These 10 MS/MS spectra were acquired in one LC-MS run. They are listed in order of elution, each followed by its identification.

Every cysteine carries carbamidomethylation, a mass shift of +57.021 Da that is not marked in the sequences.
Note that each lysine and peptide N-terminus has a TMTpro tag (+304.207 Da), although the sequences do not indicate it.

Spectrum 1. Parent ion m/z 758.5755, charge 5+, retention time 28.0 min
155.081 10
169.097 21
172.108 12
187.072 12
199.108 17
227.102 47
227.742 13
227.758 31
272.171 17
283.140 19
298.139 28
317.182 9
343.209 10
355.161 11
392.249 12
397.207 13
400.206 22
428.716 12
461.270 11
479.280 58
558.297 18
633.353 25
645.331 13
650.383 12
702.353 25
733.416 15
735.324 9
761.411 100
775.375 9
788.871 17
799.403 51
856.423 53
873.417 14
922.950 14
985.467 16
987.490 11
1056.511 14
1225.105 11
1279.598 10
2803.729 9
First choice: SSPGQPEAGPEGAQERPSQAAPAVEAEGPGSSQAPR
Match confidence: very likely, 90%
Labelled peaks: 272.171 (y2); 343.209 (y3); 172.108 (y3^2); 558.297 (y5); 645.331 (y6); 702.353 (y7); 799.403 (y8); 400.206 (y8^2); 856.423 (y9); 428.716 (y9^2); 985.467 (y10); 1056.511 (y11); 392.249 (b1); 479.280 (b2); 633.353 (b4); 761.411 (b5); 461.270 (b2-H2O); 733.416 (a5); 155.081 (internal PG); 169.097 (internal AP); 187.072 (internal EG); 199.108 (internal PE-CO); 227.102 (internal PE); 283.140 (internal PGQ); 298.139 (internal PEA); 355.161 (internal QPE); 397.207 (internal PAVE)

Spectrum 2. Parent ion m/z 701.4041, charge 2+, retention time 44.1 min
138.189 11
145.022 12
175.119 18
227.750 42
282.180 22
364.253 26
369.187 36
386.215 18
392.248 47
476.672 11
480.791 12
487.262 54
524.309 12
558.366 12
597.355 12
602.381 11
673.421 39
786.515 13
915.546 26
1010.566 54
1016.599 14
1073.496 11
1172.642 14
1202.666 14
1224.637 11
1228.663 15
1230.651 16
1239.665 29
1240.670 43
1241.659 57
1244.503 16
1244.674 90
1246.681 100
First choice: SPLALETPNR
Match confidence: near certain, 99%
Labelled peaks: 175.119 (y1); 386.215 (y3); 487.262 (y4); 1010.566 (y9); 392.248 (b1); 602.381 (b3); 673.421 (b4); 786.515 (b5); 915.546 (b6); 1016.599 (b7); 369.187 (y3-NH3); 364.253 (a1); 282.180 (internal PLA); 524.309 (internal PLALE)

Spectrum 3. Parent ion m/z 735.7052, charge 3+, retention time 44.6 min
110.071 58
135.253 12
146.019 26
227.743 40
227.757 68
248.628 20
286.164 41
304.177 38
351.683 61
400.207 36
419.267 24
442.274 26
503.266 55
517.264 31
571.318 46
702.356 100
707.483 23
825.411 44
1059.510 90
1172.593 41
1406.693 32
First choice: HEMPPHIYAISESAYR
Match confidence: near certain, 99%
Labelled peaks: 248.628 (y4^2); 825.411 (y7); 1059.510 (y9); 1172.593 (y10); 1406.693 (y12); 442.274 (b1); 571.318 (b2); 286.164 (b2^2); 702.356 (b3); 351.683 (b3^2); 400.207 (b4^2); 517.264 (b6^2); 110.071 (Imm-H)

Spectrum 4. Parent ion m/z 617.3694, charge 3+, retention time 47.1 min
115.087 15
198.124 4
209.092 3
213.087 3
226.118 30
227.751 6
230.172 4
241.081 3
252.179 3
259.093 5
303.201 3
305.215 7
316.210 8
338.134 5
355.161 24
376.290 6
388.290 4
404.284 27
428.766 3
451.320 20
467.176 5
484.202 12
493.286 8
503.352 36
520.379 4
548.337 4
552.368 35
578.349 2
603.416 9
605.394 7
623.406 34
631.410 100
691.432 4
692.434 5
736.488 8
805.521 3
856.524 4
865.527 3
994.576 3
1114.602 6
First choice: VVQPQEEIATK
Match confidence: near certain, 99%
Labelled peaks: 451.320 (y1); 552.368 (y2); 623.406 (y3); 736.488 (y4); 865.527 (y5); 994.576 (y6); 404.284 (b1); 503.352 (b2); 631.410 (b3); 856.524 (b5); 1114.602 (b7); 605.394 (y3-H2O); 303.201 (y3-H2O^2); 376.290 (a1); 603.416 (a3); 198.124 (internal QP-CO); 226.118 (internal QP); 241.081 (internal EE-H2O); 259.093 (internal EE); 355.161 (internal PQE); 484.202 (internal PQEE); 305.215 (intact tag)

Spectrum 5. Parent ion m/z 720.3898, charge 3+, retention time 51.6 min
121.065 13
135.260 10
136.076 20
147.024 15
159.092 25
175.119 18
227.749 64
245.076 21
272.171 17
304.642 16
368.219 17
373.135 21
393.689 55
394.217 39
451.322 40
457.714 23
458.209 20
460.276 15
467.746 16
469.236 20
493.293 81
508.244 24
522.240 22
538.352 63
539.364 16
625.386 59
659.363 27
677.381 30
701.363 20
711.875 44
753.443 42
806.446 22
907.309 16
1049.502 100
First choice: TSPSQEDLLMQSSK
Match confidence: near certain, 99%
Labelled peaks: 451.322 (y1); 538.352 (y2); 625.386 (y3); 753.443 (y4); 493.293 (b2); 677.381 (b4); 1049.502 (b7); 368.219 (y4-H2O^2); 659.363 (b4-H2O); 245.076 (internal ED); 373.135 (internal QED)

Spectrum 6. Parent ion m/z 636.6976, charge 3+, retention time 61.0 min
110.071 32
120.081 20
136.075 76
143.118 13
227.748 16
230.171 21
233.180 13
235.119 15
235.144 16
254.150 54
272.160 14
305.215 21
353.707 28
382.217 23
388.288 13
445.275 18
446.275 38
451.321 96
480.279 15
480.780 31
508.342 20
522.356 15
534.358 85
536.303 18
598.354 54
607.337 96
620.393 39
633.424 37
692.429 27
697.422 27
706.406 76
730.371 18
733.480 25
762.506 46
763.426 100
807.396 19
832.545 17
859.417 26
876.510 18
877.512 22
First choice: GSSAVGLTAYVM[Oxidation]K
Match confidence: near certain, 99%
Labelled peaks: 451.321 (y1); 598.354 (y2); 697.422 (y3); 536.303 (b3); 607.337 (b4); 706.406 (b5); 763.426 (b6); 876.510 (b7); 534.358 (y2-CH4SO); 633.424 (y3-CH4SO); 254.150 (internal GLT-H2O); 272.160 (internal GLT); 136.075 (Imm-Y); 305.215 (intact tag)

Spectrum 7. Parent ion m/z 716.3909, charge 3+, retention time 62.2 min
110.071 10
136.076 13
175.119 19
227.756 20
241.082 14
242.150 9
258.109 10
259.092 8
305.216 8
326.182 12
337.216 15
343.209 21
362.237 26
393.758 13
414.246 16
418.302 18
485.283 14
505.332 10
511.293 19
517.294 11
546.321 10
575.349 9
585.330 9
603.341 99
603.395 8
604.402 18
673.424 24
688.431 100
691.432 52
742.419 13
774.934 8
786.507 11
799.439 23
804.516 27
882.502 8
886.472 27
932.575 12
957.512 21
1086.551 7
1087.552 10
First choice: ISVSLQEEASGGSLAAPAR
Match confidence: near certain, 99%
Labelled peaks: 175.119 (y1); 343.209 (y3); 414.246 (y4); 485.283 (y5); 742.419 (y8); 799.439 (y9); 886.472 (y10); 957.512 (y11); 1086.551 (y12); 418.302 (b1); 505.332 (b2); 604.402 (b3); 691.432 (b4); 804.516 (b5); 932.575 (b6); 326.182 (y3-NH3); 673.424 (b4-H2O); 786.507 (b5-H2O); 241.082 (internal EE-H2O); 242.150 (internal LQ); 258.109 (internal QE); 259.092 (internal EE); 305.216 (intact tag)

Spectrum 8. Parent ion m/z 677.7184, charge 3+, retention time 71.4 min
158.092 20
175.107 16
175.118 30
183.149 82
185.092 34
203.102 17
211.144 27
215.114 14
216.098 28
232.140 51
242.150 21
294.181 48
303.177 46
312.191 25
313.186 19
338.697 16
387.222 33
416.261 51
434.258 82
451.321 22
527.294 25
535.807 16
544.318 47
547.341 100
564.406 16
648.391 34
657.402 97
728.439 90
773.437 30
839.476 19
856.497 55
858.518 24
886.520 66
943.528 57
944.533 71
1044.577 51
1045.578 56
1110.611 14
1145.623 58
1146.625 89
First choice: ELEPITTSQALQIAGR
Match confidence: near certain, 99%
Labelled peaks: 175.118 (y1); 232.140 (y2); 303.177 (y3); 416.261 (y4); 544.318 (y5); 657.402 (y6); 728.439 (y7); 856.497 (y8); 943.528 (y9); 1044.577 (y10); 1145.623 (y11); 434.258 (b1); 547.341 (b2); 773.437 (b4); 886.520 (b5); 158.092 (y1-NH3); 215.114 (y2-NH3); 527.294 (y5-NH3); 839.476 (y8-NH3); 648.391 (a3); 858.518 (a5); 175.107 (internal TT-CO); 183.149 (internal PI-CO); 185.092 (internal TT-H2O); 203.102 (internal TT); 211.144 (internal PI); 216.098 (internal SQ); 242.150 (internal LQ); 294.181 (internal PIT-H2O); 312.191 (internal PIT); 313.186 (internal QAL); 1045.578 (y10+i)

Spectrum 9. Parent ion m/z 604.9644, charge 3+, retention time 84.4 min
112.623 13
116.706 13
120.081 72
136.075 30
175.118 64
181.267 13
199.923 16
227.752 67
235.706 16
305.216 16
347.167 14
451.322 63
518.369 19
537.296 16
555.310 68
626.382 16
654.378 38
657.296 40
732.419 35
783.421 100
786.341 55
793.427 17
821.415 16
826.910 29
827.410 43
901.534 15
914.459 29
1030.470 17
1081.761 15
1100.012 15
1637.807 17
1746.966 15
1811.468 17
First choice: SYVEMLEFYGDR
Match confidence: near certain, 99%
Labelled peaks: 175.118 (y1); 347.167 (y3); 657.296 (y5); 786.341 (y6); 1030.470 (y8); 555.310 (b2); 654.378 (b3); 783.421 (b4); 914.459 (b5); 537.296 (b2-H2O); 626.382 (a3); 120.081 (Imm-F); 136.075 (Imm-Y); 305.216 (intact tag)

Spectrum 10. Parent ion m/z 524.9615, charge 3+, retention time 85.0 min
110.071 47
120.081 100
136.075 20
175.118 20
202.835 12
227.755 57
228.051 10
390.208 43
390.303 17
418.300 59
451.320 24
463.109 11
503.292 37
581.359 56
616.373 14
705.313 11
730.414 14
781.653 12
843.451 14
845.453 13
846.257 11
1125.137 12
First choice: LYFDNLLSQR
Match confidence: near certain, 99%
Labelled peaks: 175.118 (y1); 390.208 (y3); 503.292 (y4); 616.373 (y5); 730.414 (y6); 845.453 (y7); 418.300 (b1); 581.359 (b2); 843.451 (b4); 390.303 (a1); 120.081 (Imm-F); 136.075 (Imm-Y)

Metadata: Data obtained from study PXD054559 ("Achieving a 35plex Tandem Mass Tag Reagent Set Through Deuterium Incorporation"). The analysed material came from Homo sapiens. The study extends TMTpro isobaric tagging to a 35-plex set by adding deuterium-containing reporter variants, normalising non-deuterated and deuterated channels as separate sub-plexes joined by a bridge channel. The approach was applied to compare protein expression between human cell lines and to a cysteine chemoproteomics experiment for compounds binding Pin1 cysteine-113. Sample details: material: cells. Enzyme: trypsin. Precursors were fragmented using HCD.